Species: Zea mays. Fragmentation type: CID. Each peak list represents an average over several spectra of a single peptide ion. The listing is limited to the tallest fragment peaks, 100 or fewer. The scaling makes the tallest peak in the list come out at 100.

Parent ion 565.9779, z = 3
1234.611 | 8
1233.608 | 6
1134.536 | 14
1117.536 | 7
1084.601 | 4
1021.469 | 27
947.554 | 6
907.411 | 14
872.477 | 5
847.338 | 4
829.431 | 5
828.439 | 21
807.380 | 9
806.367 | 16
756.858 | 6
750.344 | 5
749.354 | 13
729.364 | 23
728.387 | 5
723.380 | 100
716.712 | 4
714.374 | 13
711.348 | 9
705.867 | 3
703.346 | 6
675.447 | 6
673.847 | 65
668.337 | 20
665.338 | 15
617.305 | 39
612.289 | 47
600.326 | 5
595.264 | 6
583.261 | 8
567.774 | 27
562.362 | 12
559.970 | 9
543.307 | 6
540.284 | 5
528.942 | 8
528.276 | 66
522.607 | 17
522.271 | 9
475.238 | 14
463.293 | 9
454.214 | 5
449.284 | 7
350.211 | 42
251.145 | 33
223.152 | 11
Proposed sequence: LHVLVLNTGHHWNR - 99%
Molecular formula: C77H118N26O18; Monoisotopic mass: 1694.9117 Da; Backbone bonds with an ion: 11 of 13
Assigned peaks: y3 = 475.238, y4 = 612.289, y5 = 749.354, y6 = 806.367, y7 = 907.411, y7^2 = 454.214, y8 = 1021.469, y9 = 1134.536, y9^2 = 567.774, y10 = 1233.608, y10^2 = 617.305, y11^2 = 673.847, y12^2 = 723.380, y13^3 = 528.276, b2 = 251.145, b3 = 350.211, b4 = 463.293, b5 = 562.362, b6 = 675.447, b9 = 947.554, b10 = 1084.601, y4-NH3 = 595.264, y11-NH3^2 = 665.338, y12-H2O^2 = 714.374, a2 = 223.152, precursor-H2O^3 = 559.970, HVLV internal = 449.284, y6 iso1 = 807.380, y10 iso1 = 1234.611